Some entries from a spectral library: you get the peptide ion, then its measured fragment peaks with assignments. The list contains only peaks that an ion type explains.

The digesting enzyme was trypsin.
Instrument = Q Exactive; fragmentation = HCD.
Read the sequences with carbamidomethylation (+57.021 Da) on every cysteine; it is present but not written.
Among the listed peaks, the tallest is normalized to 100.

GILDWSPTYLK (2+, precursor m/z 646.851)
<peaks>
* 260.20 : 20 [y2]
* 344.16 : 27 [PTY-H2O internal]
* 362.17 : 35 [PTY internal]
* 423.26 : 28 [y3]
* 449.20 : 10 [SPTY internal]
* 475.26 : 9 [PTYL internal]
* 524.31 : 10 [y4]
* 603.35 : 20 [y5-H2O]
* 604.34 : 7 [y5-NH3]
* 621.36 : 100 [y5]
* 690.38 : 10 [y6-H2O]
* 708.39 : 70 [y6]
* 894.47 : 46 [y7]
* 1009.50 : 42 [y8]
* 1122.58 : 25 [y9]
</peaks>
Conf.: firm, 99%

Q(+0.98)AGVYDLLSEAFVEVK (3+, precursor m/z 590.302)
<peaks>
* 183.08 : 34 [b2-H2O]
* 183.11 : 33 [LS-H2O internal]
* 189.09 : 41 [SE-CO internal]
* 191.12 : 13 [AF-CO internal]
* 199.07 : 12 [SE-H2O internal]
* 201.09 : 17 [b2]
* 201.12 : 51 [LS internal]
* 217.08 : 65 [SE internal]
* 219.11 : 43 [AF internal]
* 219.15 : 30 [FV-CO internal]
* 228.13 : 11 [AGV internal]
* 229.12 : 84 [DL internal]
* 240.10 : 10 [b3-H2O]
* 246.18 : 70 [y2]
* 247.14 : 16 [FV internal]
* 251.10 : 16 [YD-CO internal]
* 258.11 : 26 [b3]
* 279.10 : 58 [YD internal]
* 288.12 : 74 [SEA internal]
* 318.18 : 31 [AFV internal]
* 329.18 : 12 [a4]
* 339.17 : 100 [b4-H2O]
* 357.18 : 26 [b4]
* 357.21 : 87 [y3-H2O]
* 375.22 : 43 [y3]
* 376.19 : 36 [FVE internal]
* 392.18 : 26 [YDL internal]
* 435.19 : 50 [GVYD internal]
* 447.22 : 34 [EAFV internal]
* 474.29 : 84 [y4]
* 502.23 : 42 [b5-H2O]
* 617.26 : 36 [b6-H2O]
* 621.36 : 60 [y5]
* 635.27 : 13 [b6]
* 692.40 : 75 [y6]
* 730.34 : 34 [b7-H2O]
* 821.44 : 39 [y7]
* 908.47 : 89 [y8]
</peaks>
Conf.: good, 90%

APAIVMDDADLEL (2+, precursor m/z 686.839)
<peaks>
* 240.13 : 35 [b3]
* 243.13 : 100 [y2-H2O]
* 282.18 : 44 [PAI internal]
* 325.22 : 30 [a4]
* 353.22 : 44 [b4]
* 362.10 : 6 [MDD internal]
* 381.25 : 37 [PAIV internal]
* 424.29 : 20 [a5]
* 452.29 : 33 [b5]
* 698.36 : 9 [b7]
* 813.38 : 27 [b8]
* 999.45 : 34 [b10]
</peaks>
Conf.: firm, 99%

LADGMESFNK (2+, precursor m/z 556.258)
<peaks>
* 185.13 : 80 [b2]
* 243.15 : 10 [y2-H2O]
* 244.09 : 27 [ADG internal]
* 244.13 : 52 [y2-NH3]
* 261.16 : 100 [y2]
* 304.10 : 25 [DGM internal]
* 391.20 : 14 [y3-NH3]
* 408.23 : 62 [y3]
* 495.26 : 67 [y4]
* 606.29 : 33 [y5-H2O]
* 624.30 : 47 [y5]
* 812.36 : 50 [y7]
* 927.38 : 39 [y8]
* 998.42 : 30 [y9]
</peaks>
Conf.: firm, 99%